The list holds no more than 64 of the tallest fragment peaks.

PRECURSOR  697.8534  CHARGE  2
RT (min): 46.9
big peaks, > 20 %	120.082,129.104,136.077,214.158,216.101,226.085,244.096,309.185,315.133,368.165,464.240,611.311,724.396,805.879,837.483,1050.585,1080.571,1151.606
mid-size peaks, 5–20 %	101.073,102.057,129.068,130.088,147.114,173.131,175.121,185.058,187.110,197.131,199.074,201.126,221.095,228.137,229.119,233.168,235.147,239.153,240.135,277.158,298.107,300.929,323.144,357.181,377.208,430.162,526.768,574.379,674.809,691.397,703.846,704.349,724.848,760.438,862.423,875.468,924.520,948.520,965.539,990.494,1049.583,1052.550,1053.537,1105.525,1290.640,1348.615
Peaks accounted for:
101.073: imm Q
102.057: imm E
120.082: imm F
129.104: y1-H2O
130.088: y1-NH3
147.114: y1
216.101: a2
226.085: b2-H2O
244.096: b2
298.107: b3-NH3
315.133: b3
357.181: int. DQL
377.208: y3
430.162: b4
464.240: y4
611.311: y5
724.396: y6
837.483: y7
948.520: y8-NH3
965.539: y8
1080.571: y9
1151.606: y10
Possible identities: {"NEADQLIFSTEK": "99%"}
Modified residues: none
Error: +14.1 ppm
Share of listed intensity explained: 50%
Precursor neutral mass: 1393.692 Da

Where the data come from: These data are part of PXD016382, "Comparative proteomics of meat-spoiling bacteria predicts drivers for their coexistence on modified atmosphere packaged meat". Experimental condition: material: bacterial cells; medium: meat simulation medium; time: exponential growth phase. The proteins underwent trypsin digestion. Instrument = Q Exactive HF-X; fragmentation = HCD.